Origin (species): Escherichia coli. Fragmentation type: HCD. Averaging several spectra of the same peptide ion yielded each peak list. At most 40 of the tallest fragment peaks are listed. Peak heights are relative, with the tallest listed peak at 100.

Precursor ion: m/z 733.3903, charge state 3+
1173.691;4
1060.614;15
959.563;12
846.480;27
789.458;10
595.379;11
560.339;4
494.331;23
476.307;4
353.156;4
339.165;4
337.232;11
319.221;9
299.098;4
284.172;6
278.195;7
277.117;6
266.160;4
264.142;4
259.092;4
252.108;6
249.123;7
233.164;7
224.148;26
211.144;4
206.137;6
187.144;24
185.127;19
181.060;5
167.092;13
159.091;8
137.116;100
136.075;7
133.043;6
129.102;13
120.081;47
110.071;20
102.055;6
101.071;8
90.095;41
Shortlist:
1) SK[+57.0215]IFEDNSLTIGH[+57.0215]TPLVR[+57.0215] (very low, 20%)
2) SKIFE[+57.0215]DNSLTIGH[+57.0215]TPLVR[+57.0215] (very low, 10%)
3) [+57.0215]-SKIFEDNSLTIGH[+57.0215]TPLVR[+57.0215] (very low, 10%)
4) SKIFED[+57.0215]NSLTIGH[+57.0215]TPLVR[+57.0215] (very low, 10%)
Fragment annotation, assuming the first: 102.055 = imm(E), 110.071 = imm(H), 120.081 = imm(F)